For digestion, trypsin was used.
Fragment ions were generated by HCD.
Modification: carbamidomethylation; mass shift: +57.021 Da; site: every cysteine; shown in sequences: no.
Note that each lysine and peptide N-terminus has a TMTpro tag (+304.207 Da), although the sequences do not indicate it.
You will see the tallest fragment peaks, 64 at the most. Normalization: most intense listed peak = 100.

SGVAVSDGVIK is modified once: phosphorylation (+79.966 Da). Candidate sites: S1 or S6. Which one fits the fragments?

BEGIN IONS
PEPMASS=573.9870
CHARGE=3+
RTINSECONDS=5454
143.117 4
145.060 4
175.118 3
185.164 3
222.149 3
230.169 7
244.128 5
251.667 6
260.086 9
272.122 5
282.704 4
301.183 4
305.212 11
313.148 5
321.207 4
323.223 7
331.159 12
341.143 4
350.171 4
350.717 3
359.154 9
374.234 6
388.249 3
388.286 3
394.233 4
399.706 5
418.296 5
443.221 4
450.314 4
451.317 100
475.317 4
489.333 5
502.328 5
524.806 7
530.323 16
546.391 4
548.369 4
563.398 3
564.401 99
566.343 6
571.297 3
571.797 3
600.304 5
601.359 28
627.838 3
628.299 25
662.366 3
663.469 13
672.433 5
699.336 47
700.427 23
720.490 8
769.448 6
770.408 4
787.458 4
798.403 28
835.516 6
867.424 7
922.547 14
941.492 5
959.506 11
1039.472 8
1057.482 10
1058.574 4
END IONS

Localized to S1: S(ph)GVAVSDGVIK. When tested against b3 at 628.299, b4 at 699.336 and b5 at 798.403, the placement at S1 holds and the placement at S6 does not.

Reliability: confident
Fragment ions:
451.317: y1
564.401: y2
699.336: b4
601.359: b4-H3PO4
798.403: b5
628.299: b3
700.427: b5-H3PO4
530.323: b3-H3PO4
922.547: y6
663.469: y3
959.506: b8-H3PO4
305.212: whole tag
1057.482: b8
260.086: int(SDG)
359.154: int(VSDG)
1039.472: b8-H2O
720.490: y4
867.424: b6-H2O
835.516: y5
600.304: a3
272.122: int(DGV)
546.391: y2-H2O
282.704: y2^2
770.408: a5
787.458: b6-H3PO4
1058.574: b9-H3PO4